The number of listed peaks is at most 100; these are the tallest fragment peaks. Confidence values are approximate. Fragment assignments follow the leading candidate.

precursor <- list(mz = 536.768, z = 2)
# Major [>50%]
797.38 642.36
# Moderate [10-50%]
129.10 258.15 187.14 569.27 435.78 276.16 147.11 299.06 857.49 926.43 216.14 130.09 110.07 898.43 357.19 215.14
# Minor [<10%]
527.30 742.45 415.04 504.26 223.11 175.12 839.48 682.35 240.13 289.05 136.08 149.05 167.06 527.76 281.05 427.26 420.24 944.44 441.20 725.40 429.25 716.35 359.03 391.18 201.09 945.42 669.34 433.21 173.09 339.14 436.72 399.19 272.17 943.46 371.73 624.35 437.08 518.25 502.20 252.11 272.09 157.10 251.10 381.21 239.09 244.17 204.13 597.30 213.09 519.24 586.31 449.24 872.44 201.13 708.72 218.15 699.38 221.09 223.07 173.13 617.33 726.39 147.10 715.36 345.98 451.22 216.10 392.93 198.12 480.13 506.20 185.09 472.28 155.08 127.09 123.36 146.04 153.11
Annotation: {"y1-H2O": 129.10, "y1-NH3": 130.09, "y1": 147.11, "a2": 173.09, "b2": 201.09, "y2-H2O": 258.15, "y2": 276.16, "b3": 357.19, "y3": 391.18, "b7²⁺": 399.19, "int. PDID": 441.20, "parent-H2O²⁺": 527.76, "b5": 569.27, "b6": 682.35, "y6": 716.35, "b7": 797.38, "a8": 898.43, "b8": 926.43}
Peptide: AERPDIDEK (confident)
Modifications: none
Formula: C44H73N13O18
Source protein: Dynein heavy chain, cytoplasmic (Dhc64C, P37276)
Protein positions: 3705-3713
Species: Drosophila melanogaster
Observed mass: 1071.521 Da

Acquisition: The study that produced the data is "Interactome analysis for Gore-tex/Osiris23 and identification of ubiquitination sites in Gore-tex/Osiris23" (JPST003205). The sample analysed here came from Drosophila melanogaster. S2 cells transfected with HA- or Flag-tagged Gox; RIPA lysis; immunoprecipitation with antibody magnetic beads; digestion; nanoLC C18 with LTQ-Orbitrap Velos Pro (CID, experiment 1) or Orbitrap Eclipse with Aurora column (HCD, experiments 2-3), data-dependent. Experimental condition: strain: Schneider 2 (S2) cells; material: cultured cells; medium: Sf-900II serum-free medium. Proteolysis was carried out with trypsin.